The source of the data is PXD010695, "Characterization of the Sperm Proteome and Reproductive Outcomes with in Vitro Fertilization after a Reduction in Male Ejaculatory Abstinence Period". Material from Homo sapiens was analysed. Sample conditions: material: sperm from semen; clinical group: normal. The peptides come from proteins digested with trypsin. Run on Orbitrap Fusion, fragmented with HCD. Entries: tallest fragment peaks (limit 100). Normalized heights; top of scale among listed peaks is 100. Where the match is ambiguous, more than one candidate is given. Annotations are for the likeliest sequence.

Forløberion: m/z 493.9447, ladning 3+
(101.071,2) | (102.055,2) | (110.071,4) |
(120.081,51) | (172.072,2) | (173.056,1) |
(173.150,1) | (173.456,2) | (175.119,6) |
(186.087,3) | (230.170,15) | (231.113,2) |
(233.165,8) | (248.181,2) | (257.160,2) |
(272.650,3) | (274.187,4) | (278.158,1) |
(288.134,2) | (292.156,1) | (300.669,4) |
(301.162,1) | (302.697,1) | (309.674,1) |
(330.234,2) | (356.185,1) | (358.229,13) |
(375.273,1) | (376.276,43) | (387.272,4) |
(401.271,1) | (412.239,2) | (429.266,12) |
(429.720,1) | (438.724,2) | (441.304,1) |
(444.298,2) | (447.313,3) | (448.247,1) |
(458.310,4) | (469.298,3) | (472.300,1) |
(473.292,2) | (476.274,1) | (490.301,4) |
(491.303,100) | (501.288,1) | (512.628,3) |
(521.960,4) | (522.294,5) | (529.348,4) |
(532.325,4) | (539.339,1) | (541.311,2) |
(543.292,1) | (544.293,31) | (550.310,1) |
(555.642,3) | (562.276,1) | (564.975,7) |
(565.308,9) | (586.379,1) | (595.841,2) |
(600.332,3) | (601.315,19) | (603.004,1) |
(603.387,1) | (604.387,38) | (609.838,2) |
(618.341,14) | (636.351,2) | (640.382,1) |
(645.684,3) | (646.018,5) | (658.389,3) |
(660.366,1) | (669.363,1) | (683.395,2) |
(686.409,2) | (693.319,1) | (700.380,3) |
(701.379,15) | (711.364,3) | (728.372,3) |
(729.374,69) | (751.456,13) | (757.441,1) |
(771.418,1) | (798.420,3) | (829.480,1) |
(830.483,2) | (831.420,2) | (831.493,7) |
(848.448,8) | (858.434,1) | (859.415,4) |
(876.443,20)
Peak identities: 101.07 = Q immonium, 120.08 = F immonium, 173.06 = internal N[+0.9840]G, 186.09 = internal GQ, 230.17 = cleaved tag, 302.70 = y3++, 330.23 = a1, 358.23 = b1, 376.28 = y1, 401.27 = a2, 412.24 = b2-NH3, 429.27 = b2, 473.29 = y2-H2O, 491.30 = y2, 544.29 = b3, 586.38 = y3-H2O, 601.32 = b4, 604.39 = y3, 701.38 = a5, 711.36 = b5-H2O, 729.37 = b5, 751.46 = y4, 848.45 = a6, 858.43 = b6-H2O, 859.42 = b6-NH3, 876.44 = b6
Putative peptide: [+229.1629]-QAN[+0.9840]GQFIDK[+229.1629]
Match confidence: 0.99
Chemical formula: C60[13C]8H108N14[15N]2O20 | Calculated mass: 1478.8135 Da | Error: -0.8 ppm | Matched intensity: 71% | Measured neutral mass: 1478.812 Da